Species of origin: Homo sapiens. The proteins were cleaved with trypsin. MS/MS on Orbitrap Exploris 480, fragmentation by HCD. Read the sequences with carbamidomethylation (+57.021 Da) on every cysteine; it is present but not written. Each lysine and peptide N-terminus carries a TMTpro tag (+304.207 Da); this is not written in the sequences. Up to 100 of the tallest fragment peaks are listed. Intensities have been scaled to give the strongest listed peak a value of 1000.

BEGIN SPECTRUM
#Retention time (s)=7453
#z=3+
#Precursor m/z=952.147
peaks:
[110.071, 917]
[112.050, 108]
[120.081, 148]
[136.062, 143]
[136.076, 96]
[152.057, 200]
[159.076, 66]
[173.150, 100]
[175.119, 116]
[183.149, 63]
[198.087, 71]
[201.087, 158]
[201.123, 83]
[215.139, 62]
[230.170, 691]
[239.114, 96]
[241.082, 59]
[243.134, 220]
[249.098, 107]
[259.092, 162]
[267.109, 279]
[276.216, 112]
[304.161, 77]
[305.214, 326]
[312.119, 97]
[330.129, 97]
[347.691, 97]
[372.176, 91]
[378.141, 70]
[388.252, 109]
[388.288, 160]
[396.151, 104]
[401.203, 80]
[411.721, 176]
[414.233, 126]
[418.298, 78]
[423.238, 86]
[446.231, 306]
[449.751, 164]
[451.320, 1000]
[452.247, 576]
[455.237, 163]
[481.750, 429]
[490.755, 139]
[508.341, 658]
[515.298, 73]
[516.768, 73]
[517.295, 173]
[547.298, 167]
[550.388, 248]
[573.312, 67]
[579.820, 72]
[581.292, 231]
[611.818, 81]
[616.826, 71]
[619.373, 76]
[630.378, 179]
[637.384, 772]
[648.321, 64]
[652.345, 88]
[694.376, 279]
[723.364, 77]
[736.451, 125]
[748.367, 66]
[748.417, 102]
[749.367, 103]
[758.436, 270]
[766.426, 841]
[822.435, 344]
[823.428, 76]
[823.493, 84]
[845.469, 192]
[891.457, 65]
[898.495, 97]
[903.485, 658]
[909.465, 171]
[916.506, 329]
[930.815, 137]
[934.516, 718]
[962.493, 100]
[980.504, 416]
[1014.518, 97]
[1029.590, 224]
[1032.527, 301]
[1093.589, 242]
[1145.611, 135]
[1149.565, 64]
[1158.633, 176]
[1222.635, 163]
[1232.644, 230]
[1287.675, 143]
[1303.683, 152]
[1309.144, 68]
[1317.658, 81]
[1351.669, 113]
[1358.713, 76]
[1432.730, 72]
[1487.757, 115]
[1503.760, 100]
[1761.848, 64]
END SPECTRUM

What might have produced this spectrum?
#1 M[Oxidation]ELQSALEEAEASLEHEEGK: 0.99

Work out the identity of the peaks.
451.320 y1 +K
508.341 y2 +G
637.384 y3 +E
766.426 y4 +E
903.485 y5 +H
1032.527 y6 +E
516.768 y6++
1145.611 y7 +L
573.312 y7++
1232.644 y8 +S
616.826 y8++
1303.683 y9 +A
652.345 y9++
1432.730 y10 +E
1503.760 y11 +A
1761.848 y13 +EE
452.247 b1 +M[Oxidation]
581.292 b2 +E
694.376 b3 +L
822.435 b4 +Q
909.465 b5 +S
980.504 b6 +A
1093.589 b7 +L
1222.635 b8 +E
1351.669 b9 +E
619.373 y3-H2O
748.417 y4-H2O
1014.518 y6-H2O
517.295 b2-CH4SO
630.378 b3-CH4SO
758.436 b4-CH4SO
845.469 b5-CH4SO
891.457 b5-H2O
916.506 b6-CH4SO
962.493 b6-H2O
1029.590 b7-CH4SO
1158.633 b8-CH4SO
1287.675 b9-CH4SO
1358.713 b10-CH4SO
1487.757 b11-CH4SO
930.815 precursor-CH4SO+++
159.076 internal SA
201.087 internal EA
201.123 internal SL
215.139 internal EL-CO
239.114 internal EH-CO
241.082 internal EE-H2O
243.134 internal EL
249.098 internal EH-H2O
259.092 internal EE
267.109 internal EH
312.119 internal EEA-H2O
330.129 internal EEA
372.176 internal LEE
378.141 internal EHE-H2O
396.151 internal EHE
401.203 internal SALE
110.071 H immonium
305.214 cleaved tag

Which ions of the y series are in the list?
y1, y2, y3, y4, y5, y6, y7, y8, y9, y10, y11 and y13.

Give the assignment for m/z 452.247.
m/z 452.247 is labelled b1, which refers to the first residue (M), charge 1+.